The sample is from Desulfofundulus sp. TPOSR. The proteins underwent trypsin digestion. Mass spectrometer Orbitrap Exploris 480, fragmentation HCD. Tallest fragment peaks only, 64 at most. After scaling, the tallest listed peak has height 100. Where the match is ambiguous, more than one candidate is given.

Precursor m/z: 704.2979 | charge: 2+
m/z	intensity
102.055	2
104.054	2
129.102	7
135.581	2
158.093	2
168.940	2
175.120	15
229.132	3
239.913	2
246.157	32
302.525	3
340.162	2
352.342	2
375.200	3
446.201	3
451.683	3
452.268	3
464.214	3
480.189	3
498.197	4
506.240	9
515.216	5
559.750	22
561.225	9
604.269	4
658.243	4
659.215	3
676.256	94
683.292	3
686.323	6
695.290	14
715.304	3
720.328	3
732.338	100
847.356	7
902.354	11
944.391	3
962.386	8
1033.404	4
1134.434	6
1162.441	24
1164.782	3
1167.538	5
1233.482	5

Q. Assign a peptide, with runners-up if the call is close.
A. SSDRDDPEMEAR - firm, 99%

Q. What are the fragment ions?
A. 732.338 -> y6, 676.256 -> b6, 246.157 -> y2, 1162.441 -> b10, 559.750 -> y9^2, 175.120 -> y1, 695.290 -> p-H2O^2, 902.354 -> b8, 506.240 -> y4, 561.225 -> b5, 962.386 -> y8, 847.356 -> y7, 1134.434 -> a10, 1233.482 -> b11, 1033.404 -> b9, 658.243 -> b6-H2O, 944.391 -> y8-H2O, 375.200 -> y3, 715.304 -> y6-NH3, 446.201 -> b4, 451.683 -> b8^2, 229.132 -> y2-NH3, 104.054 -> imm(M), 102.055 -> imm(E), 158.093 -> y1-NH3

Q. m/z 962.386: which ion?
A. Ion y8 is the peak at m/z 962.386: the last 8 residues (DDPEMEAR), charge 1+.

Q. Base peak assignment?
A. The peak at m/z 732.338 comes from y6, that is, the last 6 residues (PEMEAR), charge 1+.

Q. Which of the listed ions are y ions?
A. y1, y2, y3, y4, y6, y7, y8 and y9.

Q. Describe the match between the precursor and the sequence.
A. The calculated m/z is 704.2939, so the error is +5.7 ppm.